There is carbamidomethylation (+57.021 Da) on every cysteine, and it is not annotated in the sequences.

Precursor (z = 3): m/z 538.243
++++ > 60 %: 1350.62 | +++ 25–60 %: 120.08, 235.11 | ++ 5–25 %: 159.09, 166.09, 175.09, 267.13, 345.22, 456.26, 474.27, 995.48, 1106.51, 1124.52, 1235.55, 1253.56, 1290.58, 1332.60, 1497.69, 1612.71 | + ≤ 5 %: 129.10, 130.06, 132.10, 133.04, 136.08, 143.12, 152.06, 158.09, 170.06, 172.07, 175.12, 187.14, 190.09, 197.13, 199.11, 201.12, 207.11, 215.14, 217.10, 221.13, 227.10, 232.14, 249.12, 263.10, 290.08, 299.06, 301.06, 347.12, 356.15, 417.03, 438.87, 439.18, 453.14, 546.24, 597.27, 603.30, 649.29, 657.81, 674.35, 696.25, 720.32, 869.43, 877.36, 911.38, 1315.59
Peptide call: DFPEEVAIAEELGR plus a calcium ion in place of two protons (+37.947 Da), site not determined
Est. probability: 90%
Other contenders: nothing close
Source protein: Pro-glucagon (Gcg, P55095)
Position in protein: 131-144
Species: Mus musculus
Interpreted peaks: y12 1350.62, a2 235.11, Imm-F 120.08, y12-H2O 1332.60, y11 1253.56, y11-H2O 1235.55, y4-H2O 456.26, y10 1124.52, y10-H2O 1106.51, y13 1497.69, y4 474.27, p 1612.71, y3 345.22, y6 674.35, y1 175.12, y5 603.30, y2 232.14, internal PE 227.10, internal PE-CO 199.11, b2 263.10, y1-NH3 158.09

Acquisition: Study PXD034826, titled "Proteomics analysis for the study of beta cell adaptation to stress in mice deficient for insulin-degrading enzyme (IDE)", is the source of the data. Source organism: Mus musculus. The study asks how deficiency of insulin-degrading enzyme (IDE) affects protein homeostasis and the unfolded protein response in pancreatic beta cells. Islets from three IDE knockout and three wild-type non-obese diabetic (NOD) mice were compared by label-free proteomics, each sample injected three times. Islets (~100 per mouse) lysed in RIPA, ethanol-precipitated, reduced/alkylated (TCEP/CAA), trypsin digested; nanoLC on 50 cm C18 column, 180 min gradient, Q Exactive Plus, top-10 data-dependent HCD, triplicate injections. The sample: strain: NOD; material: pancreatic islets. Protease for the digest: trypsin. Fragment peaks have been charge-reduced to 1+ wherever their charge could be determined.